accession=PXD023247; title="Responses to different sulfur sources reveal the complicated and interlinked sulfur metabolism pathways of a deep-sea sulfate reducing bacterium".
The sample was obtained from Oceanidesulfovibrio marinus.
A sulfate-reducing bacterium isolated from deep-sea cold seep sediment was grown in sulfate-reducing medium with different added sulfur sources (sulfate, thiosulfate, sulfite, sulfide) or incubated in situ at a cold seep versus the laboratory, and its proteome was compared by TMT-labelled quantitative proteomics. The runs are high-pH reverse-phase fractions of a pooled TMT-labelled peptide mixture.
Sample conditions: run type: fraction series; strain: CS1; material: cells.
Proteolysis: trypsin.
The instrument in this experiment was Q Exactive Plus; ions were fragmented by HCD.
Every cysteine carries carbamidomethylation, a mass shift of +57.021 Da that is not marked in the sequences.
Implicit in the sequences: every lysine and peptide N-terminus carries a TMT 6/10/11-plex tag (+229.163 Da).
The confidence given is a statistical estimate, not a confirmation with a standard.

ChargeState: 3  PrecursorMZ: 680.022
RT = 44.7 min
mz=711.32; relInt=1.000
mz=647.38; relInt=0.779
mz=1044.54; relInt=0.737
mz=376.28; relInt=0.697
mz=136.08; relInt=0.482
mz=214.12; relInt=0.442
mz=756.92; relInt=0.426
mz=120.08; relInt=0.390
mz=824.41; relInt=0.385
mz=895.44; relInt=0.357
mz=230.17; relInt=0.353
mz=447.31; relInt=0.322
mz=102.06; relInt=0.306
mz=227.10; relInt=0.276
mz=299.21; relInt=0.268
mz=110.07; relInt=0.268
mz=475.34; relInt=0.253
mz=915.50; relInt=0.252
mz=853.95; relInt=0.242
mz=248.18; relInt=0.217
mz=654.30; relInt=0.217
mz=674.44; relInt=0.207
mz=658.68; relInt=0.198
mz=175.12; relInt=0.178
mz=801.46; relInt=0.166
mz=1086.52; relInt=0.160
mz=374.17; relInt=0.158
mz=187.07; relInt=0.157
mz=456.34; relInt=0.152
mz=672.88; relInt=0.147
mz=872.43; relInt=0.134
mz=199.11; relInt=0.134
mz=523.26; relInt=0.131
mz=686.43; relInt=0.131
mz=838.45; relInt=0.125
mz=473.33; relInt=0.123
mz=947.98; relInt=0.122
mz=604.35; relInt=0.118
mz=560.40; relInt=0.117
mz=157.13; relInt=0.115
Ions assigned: 175.12 [y1], 523.26 [y4], 654.30 [y5], 711.32 [y6], 824.41 [y7], 895.44 [y8], 456.34 [b2], 686.43 [b4], 801.46 [b5], 915.50 [b7], 1044.54 [b8], 102.06 [immonium E], 136.08 [immonium Y], 230.17 [tag ion]
Proposed peptides:
1. ILTEDGGEVAIGMANYR, probability 99%
PTMs: only the fixed ones
Theoretical neutral mass: 2037.0404 Da
Backbone bonds with an ion: 11 of 16
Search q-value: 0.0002
Taxon: Oceanidesulfovibrio marinus